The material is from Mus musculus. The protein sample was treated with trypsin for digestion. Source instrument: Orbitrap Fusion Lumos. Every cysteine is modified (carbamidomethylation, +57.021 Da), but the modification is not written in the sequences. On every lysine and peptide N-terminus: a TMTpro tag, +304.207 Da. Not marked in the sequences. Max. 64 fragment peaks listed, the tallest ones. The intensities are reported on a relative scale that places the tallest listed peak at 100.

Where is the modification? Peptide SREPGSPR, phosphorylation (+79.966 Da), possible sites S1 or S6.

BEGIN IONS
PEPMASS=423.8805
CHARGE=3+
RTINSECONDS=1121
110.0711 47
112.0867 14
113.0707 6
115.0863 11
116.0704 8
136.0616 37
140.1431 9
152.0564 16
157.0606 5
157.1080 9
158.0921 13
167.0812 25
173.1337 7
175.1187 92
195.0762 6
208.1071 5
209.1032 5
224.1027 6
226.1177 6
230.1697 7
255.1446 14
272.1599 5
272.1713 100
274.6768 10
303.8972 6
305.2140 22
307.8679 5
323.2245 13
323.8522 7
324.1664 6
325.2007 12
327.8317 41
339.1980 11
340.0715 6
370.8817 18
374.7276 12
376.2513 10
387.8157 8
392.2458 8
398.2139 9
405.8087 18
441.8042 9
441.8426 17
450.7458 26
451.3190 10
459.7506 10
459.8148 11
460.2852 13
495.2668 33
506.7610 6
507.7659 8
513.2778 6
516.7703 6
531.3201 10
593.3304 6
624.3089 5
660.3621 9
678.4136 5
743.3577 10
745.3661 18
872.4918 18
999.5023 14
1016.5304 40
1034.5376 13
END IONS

Putting the modification on S6 matches b(2) 2+ at 274.6768, b(3) 2+ at 339.1980 and b(1) at 392.2458; putting it on S1 does not. The peptide is SREPGS[Phospho]PR, with the modification on S6.

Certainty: very strong
Fragment matches: 112.09: imm R-NH3, 157.11: y(1)-H2O, 158.09: y(1)-NH3, 175.12: y(1), 255.14: y(2)-NH3, 272.17: y(2), 274.68: b(2) 2+, 305.21: tag ion, 339.20: b(3) 2+, 392.25: b(1), 398.21: y(4)-H3PO4, 450.75: b(6)-H3PO4 2+, 495.27: y(5)-H3PO4, 531.32: b(2)-NH3, 624.31: y(6)-H3PO4, 660.36: b(3)-NH3